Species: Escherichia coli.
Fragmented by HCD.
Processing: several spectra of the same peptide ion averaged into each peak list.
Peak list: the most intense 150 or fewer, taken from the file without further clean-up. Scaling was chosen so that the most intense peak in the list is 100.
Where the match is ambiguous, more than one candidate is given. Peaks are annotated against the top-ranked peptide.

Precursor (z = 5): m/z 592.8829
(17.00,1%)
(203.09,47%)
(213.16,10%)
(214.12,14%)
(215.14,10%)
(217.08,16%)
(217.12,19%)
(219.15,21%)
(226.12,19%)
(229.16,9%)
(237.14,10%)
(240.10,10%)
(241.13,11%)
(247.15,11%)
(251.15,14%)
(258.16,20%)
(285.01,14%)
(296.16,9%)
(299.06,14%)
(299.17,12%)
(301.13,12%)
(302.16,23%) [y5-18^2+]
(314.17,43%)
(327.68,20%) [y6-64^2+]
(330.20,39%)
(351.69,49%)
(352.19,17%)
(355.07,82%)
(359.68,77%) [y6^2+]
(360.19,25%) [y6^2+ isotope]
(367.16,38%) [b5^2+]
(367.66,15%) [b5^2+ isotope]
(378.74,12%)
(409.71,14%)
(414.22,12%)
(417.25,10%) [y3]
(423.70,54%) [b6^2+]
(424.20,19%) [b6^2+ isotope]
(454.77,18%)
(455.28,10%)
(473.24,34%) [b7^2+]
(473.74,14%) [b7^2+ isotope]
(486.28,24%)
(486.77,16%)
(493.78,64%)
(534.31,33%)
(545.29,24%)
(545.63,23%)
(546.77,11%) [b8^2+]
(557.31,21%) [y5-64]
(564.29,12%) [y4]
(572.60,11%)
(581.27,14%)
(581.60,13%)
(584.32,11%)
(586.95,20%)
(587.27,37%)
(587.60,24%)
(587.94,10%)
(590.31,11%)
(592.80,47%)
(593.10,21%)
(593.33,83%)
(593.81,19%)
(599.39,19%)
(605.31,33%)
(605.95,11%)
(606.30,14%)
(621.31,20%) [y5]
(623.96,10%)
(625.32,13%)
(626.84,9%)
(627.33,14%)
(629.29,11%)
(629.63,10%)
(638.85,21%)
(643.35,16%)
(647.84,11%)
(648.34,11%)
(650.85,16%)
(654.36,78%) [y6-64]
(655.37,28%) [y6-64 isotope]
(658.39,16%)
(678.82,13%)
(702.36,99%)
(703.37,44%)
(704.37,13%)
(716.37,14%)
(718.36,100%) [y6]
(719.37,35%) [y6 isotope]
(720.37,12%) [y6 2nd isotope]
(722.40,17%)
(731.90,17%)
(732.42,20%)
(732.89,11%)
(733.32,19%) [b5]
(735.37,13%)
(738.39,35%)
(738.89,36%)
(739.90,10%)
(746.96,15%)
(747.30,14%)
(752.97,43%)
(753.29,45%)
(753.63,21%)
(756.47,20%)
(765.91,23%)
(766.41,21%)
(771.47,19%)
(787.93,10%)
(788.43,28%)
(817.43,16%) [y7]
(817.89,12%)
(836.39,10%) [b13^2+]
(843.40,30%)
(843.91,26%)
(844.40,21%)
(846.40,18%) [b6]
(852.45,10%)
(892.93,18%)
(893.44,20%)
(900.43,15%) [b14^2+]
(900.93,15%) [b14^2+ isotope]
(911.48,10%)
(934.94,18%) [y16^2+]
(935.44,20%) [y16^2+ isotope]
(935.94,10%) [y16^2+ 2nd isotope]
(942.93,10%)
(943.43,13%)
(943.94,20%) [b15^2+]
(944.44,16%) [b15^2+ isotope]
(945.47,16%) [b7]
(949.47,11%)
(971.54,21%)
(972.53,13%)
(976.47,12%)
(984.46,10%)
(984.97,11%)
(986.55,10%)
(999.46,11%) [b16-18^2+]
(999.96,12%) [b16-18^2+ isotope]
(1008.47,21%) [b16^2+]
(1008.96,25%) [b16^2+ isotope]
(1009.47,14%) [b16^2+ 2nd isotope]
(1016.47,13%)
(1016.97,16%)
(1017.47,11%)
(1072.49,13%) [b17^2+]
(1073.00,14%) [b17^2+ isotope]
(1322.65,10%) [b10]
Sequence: M(+15.99)RHYEIVFMVHPDQSEQVPGM(+15.99)IER (99%)
Modified residues: oxidation on M1 and oxidation on M21 | Formula: C128H198N36O39S3 | Bond coverage: 14 of 23 | Protein's organism: Escherichia coli | Residues whose order the peaks leave open: M1-E5, M9-V10, H11-D13, I22-R24